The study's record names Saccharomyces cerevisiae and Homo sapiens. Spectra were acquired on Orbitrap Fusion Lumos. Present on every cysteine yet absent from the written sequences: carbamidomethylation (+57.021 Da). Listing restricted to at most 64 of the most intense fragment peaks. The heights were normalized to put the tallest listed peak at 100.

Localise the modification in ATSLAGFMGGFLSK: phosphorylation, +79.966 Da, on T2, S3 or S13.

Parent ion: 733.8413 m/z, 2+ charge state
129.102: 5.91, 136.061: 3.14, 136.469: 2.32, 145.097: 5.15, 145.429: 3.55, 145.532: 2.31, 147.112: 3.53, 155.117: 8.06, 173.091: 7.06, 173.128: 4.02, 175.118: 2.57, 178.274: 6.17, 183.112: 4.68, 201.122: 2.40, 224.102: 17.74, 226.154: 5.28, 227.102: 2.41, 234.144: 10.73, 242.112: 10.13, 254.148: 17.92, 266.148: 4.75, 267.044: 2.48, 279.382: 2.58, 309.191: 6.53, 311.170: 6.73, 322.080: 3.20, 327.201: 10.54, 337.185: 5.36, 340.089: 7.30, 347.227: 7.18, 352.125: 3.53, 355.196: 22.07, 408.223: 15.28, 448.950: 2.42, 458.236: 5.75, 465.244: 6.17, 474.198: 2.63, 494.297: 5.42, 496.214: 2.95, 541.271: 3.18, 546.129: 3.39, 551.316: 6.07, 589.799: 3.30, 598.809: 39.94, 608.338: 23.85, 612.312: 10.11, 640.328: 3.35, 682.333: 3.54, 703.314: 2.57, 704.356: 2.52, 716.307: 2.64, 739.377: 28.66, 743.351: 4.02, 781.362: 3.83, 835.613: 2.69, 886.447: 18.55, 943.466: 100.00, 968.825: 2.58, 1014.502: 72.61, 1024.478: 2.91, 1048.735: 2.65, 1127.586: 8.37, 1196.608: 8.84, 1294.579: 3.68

Site assignment: S3 (ATS(ph)LAGFMGGFLSK). The ion evidence from b(2) at 173.091 and y(12) at 1294.579 matches a modified S3 and not a modification on T2. Fits S3, not S13: y(7) at 739.377, y(9) at 943.466 and y(10) at 1014.502.

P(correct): 0.99
Fragment annotation: y(1)-H2O = 129.102, a(2) = 145.097, y(1) = 147.112, b(2) = 173.091, int(LS-CO) = 173.128, int(LS-H2O) = 183.112, int(LS) = 201.122, y(2) = 234.144, b(3)-H3PO4 = 242.112, b(3)-H2O = 322.080, b(3) = 340.089, y(3) = 347.227, int(S(ph)LA) = 352.125, b(4)-H3PO4 = 355.196, y(4) = 494.297, y(5) = 551.316, y(12)-H3PO4^2+ = 598.809, y(6) = 608.338, y(7) = 739.377, y(8) = 886.447, y(9) = 943.466, y(10) = 1014.502, y(11) = 1127.586, y(12)-H3PO4 = 1196.608, y(12) = 1294.579